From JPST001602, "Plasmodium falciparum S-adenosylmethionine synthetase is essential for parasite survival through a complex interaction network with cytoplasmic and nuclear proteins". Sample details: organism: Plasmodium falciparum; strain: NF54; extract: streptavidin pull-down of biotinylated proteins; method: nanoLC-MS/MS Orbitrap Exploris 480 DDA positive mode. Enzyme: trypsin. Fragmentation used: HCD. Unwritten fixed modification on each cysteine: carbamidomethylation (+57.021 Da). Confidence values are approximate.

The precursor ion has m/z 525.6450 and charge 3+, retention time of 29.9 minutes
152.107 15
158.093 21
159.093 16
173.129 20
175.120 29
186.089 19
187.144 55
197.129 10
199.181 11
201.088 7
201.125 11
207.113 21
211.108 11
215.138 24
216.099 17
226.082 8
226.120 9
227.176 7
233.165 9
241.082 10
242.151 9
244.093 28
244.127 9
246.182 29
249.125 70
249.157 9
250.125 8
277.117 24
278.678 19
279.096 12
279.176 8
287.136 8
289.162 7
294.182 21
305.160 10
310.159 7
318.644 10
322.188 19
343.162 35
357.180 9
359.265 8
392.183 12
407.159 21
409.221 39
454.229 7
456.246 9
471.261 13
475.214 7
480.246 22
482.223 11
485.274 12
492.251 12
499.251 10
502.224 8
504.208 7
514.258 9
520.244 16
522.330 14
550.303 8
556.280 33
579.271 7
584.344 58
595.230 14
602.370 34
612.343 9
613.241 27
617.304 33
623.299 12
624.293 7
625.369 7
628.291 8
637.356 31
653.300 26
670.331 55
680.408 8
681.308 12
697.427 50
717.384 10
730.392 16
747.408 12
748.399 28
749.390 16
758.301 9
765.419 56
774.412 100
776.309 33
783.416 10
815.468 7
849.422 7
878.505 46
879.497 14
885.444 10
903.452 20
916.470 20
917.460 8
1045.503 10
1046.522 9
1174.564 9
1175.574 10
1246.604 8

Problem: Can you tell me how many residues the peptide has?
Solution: A total of 13 residues.

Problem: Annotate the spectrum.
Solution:
m/z 246.182: y2
m/z 359.265: y3
m/z 485.274: b4
m/z 522.330: y4
m/z 584.344: b5
m/z 637.356: y5
m/z 680.408: b6-NH3
m/z 697.427: b6
m/z 747.408: y6-H2O
m/z 748.399: y6-NH3
m/z 765.419: y6
m/z 878.505: y7

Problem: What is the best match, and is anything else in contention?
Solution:
1. IKNEVIIQDYIVK | almost certain, 99%
Apparently also in the isolation window: LTNAEEWIHGEFK, charge 3, m/z 525.26; its peaks: b2 215.138, y2 294.182, y4 480.246, y5 617.304, y6 730.392, y7 916.470, y9 1174.564